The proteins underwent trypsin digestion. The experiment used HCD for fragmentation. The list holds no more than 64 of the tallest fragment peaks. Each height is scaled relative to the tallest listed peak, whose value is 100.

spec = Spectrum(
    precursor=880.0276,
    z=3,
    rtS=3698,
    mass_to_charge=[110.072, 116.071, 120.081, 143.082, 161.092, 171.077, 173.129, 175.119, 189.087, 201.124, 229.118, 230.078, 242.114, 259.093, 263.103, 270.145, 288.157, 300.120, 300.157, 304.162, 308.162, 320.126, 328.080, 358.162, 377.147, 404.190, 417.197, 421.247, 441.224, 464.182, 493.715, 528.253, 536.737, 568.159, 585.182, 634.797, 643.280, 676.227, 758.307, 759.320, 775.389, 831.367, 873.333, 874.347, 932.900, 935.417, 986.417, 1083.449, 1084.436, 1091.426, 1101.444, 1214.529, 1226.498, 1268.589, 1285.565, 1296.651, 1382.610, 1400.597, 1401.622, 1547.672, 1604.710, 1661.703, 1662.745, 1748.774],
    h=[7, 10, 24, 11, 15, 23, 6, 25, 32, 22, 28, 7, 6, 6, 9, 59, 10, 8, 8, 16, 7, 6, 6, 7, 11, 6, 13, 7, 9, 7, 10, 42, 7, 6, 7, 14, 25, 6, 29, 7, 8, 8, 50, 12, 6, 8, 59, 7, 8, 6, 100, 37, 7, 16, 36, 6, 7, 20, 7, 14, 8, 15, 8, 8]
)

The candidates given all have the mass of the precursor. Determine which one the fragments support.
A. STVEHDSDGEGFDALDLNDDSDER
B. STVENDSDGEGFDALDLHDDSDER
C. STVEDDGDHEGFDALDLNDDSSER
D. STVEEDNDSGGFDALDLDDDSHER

STVEEDNDSGGFDALDLDDDSHER, candidate D. b and y ion matches: 5 for A, 16 for B, 6 for C and 18 for D.

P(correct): 99%
Explained peaks:
y1	175.12
y2	304.16
y3	441.22
y4	528.25
y5	643.28
y6	758.31
y7	873.33
y8	986.42
y8++	493.72
y9	1101.44
y10	1214.53
y11	1285.57
y12	1400.60
y13	1547.67
y15	1661.70
b2	189.09
b3	288.16
b4	417.20
b2-H2O	171.08
b3-H2O	270.15
a2	161.09
p-NH3+++	874.35
int. TV-CO	173.13
int. TV	201.12
int. VE	229.12
int. DN	230.08
int. EE	259.09
int. FD	263.10
int. DAL	300.16
int. GFD	320.13
int. VEE	358.16
int. GGFD	377.15
immonium H	110.07
immonium F	120.08